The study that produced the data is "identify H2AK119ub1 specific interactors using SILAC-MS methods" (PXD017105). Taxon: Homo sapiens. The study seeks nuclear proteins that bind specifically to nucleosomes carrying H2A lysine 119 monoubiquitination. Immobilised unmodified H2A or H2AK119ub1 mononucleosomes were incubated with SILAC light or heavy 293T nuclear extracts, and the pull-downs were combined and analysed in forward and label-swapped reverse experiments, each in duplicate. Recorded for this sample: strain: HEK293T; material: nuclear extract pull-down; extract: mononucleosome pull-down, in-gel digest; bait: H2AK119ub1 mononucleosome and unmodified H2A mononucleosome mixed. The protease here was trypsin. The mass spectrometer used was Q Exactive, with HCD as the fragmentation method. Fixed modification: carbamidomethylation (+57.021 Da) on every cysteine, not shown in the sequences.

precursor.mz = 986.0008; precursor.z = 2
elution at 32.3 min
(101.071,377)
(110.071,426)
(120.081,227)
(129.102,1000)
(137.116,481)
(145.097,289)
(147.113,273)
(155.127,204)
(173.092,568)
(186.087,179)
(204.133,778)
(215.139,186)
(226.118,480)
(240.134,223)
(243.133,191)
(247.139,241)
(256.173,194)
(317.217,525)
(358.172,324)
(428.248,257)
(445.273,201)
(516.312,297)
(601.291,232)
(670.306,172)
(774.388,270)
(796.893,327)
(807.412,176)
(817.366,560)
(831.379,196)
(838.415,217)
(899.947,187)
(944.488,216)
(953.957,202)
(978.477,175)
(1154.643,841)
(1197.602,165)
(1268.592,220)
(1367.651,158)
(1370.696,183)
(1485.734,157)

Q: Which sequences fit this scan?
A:
#1 TAGQKDSEPLGIEEAQIGK | 0.99

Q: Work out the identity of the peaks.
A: 101.07 = Q immonium; 129.10 = y(1)-H2O; 145.10 = a(2); 147.11 = y(1); 173.09 = b(2); 186.09 = int(GQ); 204.13 = y(2); 215.14 = int(IE-CO); 243.13 = int(IE); 317.22 = y(3); 358.17 = b(4); 428.25 = y(4)-NH3; 445.27 = y(4); 516.31 = y(5); 601.29 = b(6); 670.31 = b(7)-H2O; 774.39 = y(7); 807.41 = y(15)²⁺; 817.37 = b(8); 899.95 = y(17)²⁺; 944.49 = y(9); 1154.64 = y(11); 1197.60 = b(12); 1370.70 = y(13); 1485.73 = y(14)

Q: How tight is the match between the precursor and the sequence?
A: Calc. m/z 986.0051, error -4.4 ppm.

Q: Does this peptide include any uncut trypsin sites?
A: Missed sites: 1, after K5.